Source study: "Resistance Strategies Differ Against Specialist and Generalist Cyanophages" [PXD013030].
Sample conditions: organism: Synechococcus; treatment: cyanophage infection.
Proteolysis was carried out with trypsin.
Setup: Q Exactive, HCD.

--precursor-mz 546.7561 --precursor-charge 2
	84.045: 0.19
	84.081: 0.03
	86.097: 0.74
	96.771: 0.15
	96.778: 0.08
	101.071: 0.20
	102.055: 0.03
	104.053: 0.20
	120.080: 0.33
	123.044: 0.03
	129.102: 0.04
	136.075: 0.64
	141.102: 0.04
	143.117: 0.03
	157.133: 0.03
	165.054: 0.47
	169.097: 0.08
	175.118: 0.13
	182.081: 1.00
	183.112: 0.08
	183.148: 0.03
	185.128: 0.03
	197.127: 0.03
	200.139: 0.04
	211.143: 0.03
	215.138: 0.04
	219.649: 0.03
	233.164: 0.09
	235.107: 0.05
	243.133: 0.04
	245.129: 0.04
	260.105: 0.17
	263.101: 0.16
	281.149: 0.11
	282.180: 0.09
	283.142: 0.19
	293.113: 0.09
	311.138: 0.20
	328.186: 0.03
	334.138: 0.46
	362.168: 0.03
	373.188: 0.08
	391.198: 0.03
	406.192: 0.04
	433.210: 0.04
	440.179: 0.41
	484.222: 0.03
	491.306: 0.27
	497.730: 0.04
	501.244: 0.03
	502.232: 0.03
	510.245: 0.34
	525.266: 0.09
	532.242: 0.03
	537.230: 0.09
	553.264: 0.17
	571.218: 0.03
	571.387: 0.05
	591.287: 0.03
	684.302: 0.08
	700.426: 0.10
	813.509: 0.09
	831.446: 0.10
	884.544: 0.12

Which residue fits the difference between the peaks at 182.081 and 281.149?
Gap: 99.068 | Match: valine (V) | Residue mass: 99.068

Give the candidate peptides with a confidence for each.
- FYEIMQVY [99%]

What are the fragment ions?
| m/z | ion |
|---|---|
| 84.045 | imm E-H2O |
| 86.097 | imm L/I |
| 101.071 | imm Q |
| 102.055 | imm E |
| 104.053 | imm M |
| 120.080 | imm F |
| 136.075 | imm Y |
| 182.081 | y(1)+ |
| 215.138 | int(EI-CO) |
| 243.133 | int(EI) |
| 245.129 | int(IM) |
| 260.105 | int(MQ) |
| 281.149 | y(2)+ |
| 283.142 | a(2)+ |
| 293.113 | int(YE) |
| 311.138 | b(2)+ |
| 373.188 | int(IMQ) |
| 391.198 | y(3)-H2O+ |
| 440.179 | b(3)+ |
| 502.232 | int(EIMQ) |
| 525.266 | a(4)+ |
| 553.264 | b(4)+ |
| 684.302 | b(5)+ |

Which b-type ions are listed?
b2, b3, b4 and b5.

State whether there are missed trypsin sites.
No, none.